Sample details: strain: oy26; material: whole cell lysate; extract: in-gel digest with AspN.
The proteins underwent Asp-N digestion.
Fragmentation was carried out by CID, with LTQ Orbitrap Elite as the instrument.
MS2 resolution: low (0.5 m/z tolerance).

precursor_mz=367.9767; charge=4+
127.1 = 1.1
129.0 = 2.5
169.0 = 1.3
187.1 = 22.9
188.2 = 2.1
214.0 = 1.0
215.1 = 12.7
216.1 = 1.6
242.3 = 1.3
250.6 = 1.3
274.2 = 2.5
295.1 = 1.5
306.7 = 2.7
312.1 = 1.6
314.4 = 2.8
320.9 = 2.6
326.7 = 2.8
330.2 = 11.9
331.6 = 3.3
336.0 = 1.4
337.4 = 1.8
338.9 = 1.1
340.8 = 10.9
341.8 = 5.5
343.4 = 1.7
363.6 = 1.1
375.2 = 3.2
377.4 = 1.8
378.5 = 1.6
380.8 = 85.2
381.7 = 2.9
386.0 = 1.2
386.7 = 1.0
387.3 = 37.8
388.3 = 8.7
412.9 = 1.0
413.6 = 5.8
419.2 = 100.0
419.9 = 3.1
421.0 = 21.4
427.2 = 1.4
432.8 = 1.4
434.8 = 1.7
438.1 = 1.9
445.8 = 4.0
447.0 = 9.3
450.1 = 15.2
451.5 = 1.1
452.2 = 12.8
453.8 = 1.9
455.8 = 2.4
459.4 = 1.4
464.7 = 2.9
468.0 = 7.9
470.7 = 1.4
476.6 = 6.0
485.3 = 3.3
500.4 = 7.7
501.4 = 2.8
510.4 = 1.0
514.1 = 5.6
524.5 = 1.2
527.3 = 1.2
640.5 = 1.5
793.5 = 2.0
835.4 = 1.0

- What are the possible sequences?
  DVDLKGKNVLIRV, probability 0.99

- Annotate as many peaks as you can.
  187.1	a2
215.1	b2
274.2	y2
330.2	b3
380.8	y10 3+
387.3	y3
388.3	y3 isotope
419.2	y11 3+
450.1	y8 2+
452.2	y12 3+
485.3	b9 2+
500.4	y4
501.4	y4 isotope
514.1	y9 2+